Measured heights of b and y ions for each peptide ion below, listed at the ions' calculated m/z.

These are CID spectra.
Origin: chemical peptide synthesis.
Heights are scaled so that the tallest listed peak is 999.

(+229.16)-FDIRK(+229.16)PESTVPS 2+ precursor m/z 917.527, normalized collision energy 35
> (377.239 10) b1
> (492.266 160) b2
> (605.350 10) b3
> (619.293 20) y6
> (671.898 350) y10++
> (672.906 220) b7++
> (716.346 30) y7
> (729.412 20) y11++
> (761.451 30) b4
> (766.945 290) b9++
> (816.480 999) b10++
> (865.006 160) b11++
> (1073.604 20) y8
> (1118.709 30) b5
> (1229.705 10) y9
> (1342.789 130) y10
> (1344.804 10) b7
> (1457.816 10) y11
> (1631.952 30) b10

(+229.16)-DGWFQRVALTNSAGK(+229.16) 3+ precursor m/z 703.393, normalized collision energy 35
> (345.197 200) b1
> (376.276 243) y1
> (402.219 57) b2
> (433.297 271) y2
> (495.793 43) y8++
> (504.334 228) y3
> (510.267 185) b6++
> (545.327 57) y9++
> (559.801 71) b7++
> (588.298 214) b3
> (591.366 200) y4
> (595.319 185) b8++
> (623.377 357) y10++
> (651.861 271) b9++
> (687.407 200) y11++
> (735.366 157) b4
> (759.407 285) b11++
> (760.941 128) y12++
> (802.923 243) b12++
> (806.457 285) y6
> (838.441 171) b13++
> (853.981 100) y13++
> (863.425 100) b5
> (866.952 100) b14++
> (882.491 999) y14++
> (919.541 114) y7
> (990.578 157) y8
> (1019.526 14) b6
> (1089.646 86) y9
> (1118.594 29) b7
> (1189.632 14) b8
> (1302.716 29) b9

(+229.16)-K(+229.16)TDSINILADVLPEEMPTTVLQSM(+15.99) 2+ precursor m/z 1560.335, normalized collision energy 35
> (494.228 20) y4
> (587.428 51) b1
> (593.296 20) y5
> (688.476 20) b2
> (694.344 10) y6
> (803.503 357) b3
> (871.527 133) b12++
> (890.535 41) b4
> (892.444 184) y8
> (984.575 10) b14++
> (1003.619 92) b5
> (1023.485 61) y9
> (1049.096 51) b15++
> (1114.616 112) b16++
> (1117.662 143) b6
> (1152.527 20) y10
> (1213.666 61) b18++
> (1230.746 214) b7
> (1264.190 41) b19++
> (1313.724 10) b20++
> (1343.830 265) b8
> (1370.266 41) b21++
> (1378.623 377) y12
> (1414.867 214) b9
> (1434.296 31) b22++
> (1491.707 102) y13
> (1529.894 510) b10
> (1628.962 408) b11
> (1705.802 10) y15
> (1742.046 999) b12
> (1839.099 10) b13
> (1968.142 31) b14

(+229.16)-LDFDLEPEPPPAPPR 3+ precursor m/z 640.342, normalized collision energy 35
> (269.161 20) y5++
> (317.687 80) y6++
> (343.254 10) b1
> (366.214 629) y7++
> (369.224 90) y3
> (440.262 10) y4
> (479.261 999) y9++
> (537.314 90) y5
> (543.783 40) y10++
> (600.325 30) y11++
> (605.350 40) b3
> (720.377 70) b4
> (731.420 200) y7
> (833.461 70) b5
> (860.462 10) y8
> (957.515 130) y9
> (962.503 579) b6
> (1188.599 180) b8

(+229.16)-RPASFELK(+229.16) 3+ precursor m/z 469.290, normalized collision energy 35
> (193.639 20) b1++
> (242.166 10) b2++
> (245.184 10) y2++
> (277.684 90) b3++
> (309.705 20) y3++
> (321.200 110) b4++
> (376.276 929) y1
> (383.239 30) y4++
> (386.271 110) b1
> (394.734 100) b5++
> (426.755 40) y5++
> (459.256 999) b6++
> (483.324 40) b2
> (489.360 959) y2
> (510.800 60) y7++
> (515.798 250) b7++
> (554.361 60) b3
> (618.402 360) y3
> (641.393 40) b4
> (765.471 90) y4
> (788.462 30) b5
> (852.503 30) y5
> (917.504 50) b6
> (1020.593 40) y7
> (1030.588 30) b7

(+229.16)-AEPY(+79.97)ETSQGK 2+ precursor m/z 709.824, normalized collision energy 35
> (204.134 60) y2
> (301.207 260) b1
> (332.193 90) y3
> (419.225 170) y4
> (430.250 999) b2
> (446.676 50) y7++
> (495.202 220) y8++
> (520.273 260) y5
> (527.303 80) b3
> (559.724 40) y9++
> (649.315 160) y6
> (770.332 140) b4
> (899.375 360) b5
> (989.398 649) y8
> (1000.423 140) b6
> (1087.455 40) b7
> (1118.440 50) y9
> (1215.513 210) b8
> (1272.535 140) b9

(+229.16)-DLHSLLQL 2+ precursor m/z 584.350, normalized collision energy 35
> (260.160 50) y2
> (341.690 40) b4++
> (345.197 20) b1
> (373.245 30) y3
> (398.232 150) b5++
> (454.774 260) b6++
> (458.281 10) b2
> (486.329 10) y4
> (518.803 999) b7++
> (573.361 10) y5
> (595.340 50) b3
> (682.372 40) b4
> (795.456 100) b5
> (908.540 260) b6

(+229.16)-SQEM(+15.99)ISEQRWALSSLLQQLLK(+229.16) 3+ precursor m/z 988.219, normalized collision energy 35
> (376.276 599) y1
> (489.360 599) y2
> (574.303 200) b3
> (602.444 400) y3
> (730.502 400) y4
> (852.932 200) b12++
> (858.561 400) y5
> (921.455 200) b6
> (939.964 400) b14++
> (957.080 799) y14++
> (971.645 599) y6
> (1021.602 200) y15++
> (1050.497 400) b7
> (1053.049 400) b16++
> (1065.118 200) y16++
> (1084.729 400) y7
> (1117.078 200) b17++
> (1171.761 200) y8
> (1181.107 599) b18++
> (1237.649 799) b19++
> (1258.793 200) y9
> (1294.191 599) b20++
> (1371.877 999) y10